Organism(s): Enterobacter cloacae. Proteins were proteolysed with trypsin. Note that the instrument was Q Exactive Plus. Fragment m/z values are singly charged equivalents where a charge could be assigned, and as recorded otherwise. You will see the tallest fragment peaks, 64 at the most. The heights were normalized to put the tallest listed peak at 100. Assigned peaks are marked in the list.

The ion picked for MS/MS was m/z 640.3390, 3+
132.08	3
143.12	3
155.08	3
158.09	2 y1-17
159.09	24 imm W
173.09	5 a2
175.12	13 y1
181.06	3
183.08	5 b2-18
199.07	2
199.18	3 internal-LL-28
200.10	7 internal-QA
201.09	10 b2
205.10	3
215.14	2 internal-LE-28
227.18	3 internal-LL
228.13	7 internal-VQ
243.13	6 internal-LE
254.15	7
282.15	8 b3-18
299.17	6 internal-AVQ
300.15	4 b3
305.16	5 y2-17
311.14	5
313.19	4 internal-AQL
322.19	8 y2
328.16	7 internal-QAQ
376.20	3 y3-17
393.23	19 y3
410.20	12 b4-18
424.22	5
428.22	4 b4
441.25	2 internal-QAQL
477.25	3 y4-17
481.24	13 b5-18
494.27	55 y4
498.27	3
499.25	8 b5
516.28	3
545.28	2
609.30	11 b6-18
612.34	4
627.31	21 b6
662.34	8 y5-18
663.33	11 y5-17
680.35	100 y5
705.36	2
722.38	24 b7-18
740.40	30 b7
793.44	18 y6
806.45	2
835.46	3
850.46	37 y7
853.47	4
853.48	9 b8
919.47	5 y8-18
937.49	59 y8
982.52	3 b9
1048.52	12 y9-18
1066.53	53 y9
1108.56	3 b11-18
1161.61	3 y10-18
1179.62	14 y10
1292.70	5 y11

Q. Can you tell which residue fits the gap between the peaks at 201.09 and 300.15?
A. The gap comes to 99.06. The residue that fits is valine (V), residue mass 99.07.

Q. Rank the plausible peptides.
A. EAVQAQLLESGLWTAFR 99%

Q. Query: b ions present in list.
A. b2, b3, b4, b5, b6, b7, b8 and b9.